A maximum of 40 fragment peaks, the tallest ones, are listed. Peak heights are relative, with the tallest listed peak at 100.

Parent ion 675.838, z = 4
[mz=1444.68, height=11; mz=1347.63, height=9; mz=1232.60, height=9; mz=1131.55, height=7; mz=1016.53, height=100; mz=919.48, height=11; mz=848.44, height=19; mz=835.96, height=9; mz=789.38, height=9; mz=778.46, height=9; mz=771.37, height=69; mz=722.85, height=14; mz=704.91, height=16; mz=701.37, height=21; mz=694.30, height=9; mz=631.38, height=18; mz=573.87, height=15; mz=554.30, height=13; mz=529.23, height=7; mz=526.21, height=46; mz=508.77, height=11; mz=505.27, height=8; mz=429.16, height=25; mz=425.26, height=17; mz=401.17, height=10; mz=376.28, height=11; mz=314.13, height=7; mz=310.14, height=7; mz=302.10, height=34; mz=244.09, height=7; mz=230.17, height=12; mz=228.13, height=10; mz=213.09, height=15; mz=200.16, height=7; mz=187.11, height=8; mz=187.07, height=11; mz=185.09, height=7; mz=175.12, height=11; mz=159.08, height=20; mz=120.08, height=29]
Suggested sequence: DADVQFLASVLPPDTDPAFFEHLR (near certain, 99%)
Modified residues: none | Calculated mass: 2699.3231 Da | Protein match: Nicotinate phosphoribosyltransferase (NAPRT, Q6XQN6) | Protein's organism: Homo sapiens | Observed mass: 2699.323 Da
Identified fragments:
- imm F, 120.08
- a2, 159.08
- y1, 175.12
- internal PD-CO, 185.09
- b2, 187.07
- internal SV, 187.11
- internal PD, 213.09
- internal VQ, 228.13
- b3, 302.10
- internal PPD, 310.14
- internal PDT, 314.13
- b4, 401.17
- y3, 425.26
- internal PDTD, 429.16
- y8^2+, 508.77
- internal PPDTD, 526.21
- b5, 529.23
- y4, 554.30
- y5, 701.37
- y12^2+, 722.85
- y13^2+, 771.37
- b7, 789.38
- y6, 848.44
- y7, 919.48
- y8, 1016.53
- y9, 1131.55
- y10, 1232.60
- y11, 1347.63
- y12, 1444.68

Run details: The sample under study is from Homo sapiens. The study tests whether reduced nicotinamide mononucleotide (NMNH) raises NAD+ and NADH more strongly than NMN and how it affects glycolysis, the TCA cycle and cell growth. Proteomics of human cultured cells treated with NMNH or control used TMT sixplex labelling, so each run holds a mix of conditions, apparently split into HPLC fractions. Sample conditions: material: cultured cells. The protein sample was treated with trypsin for digestion. Instrument used: Orbitrap Fusion Lumos. Fragmentation used: HCD.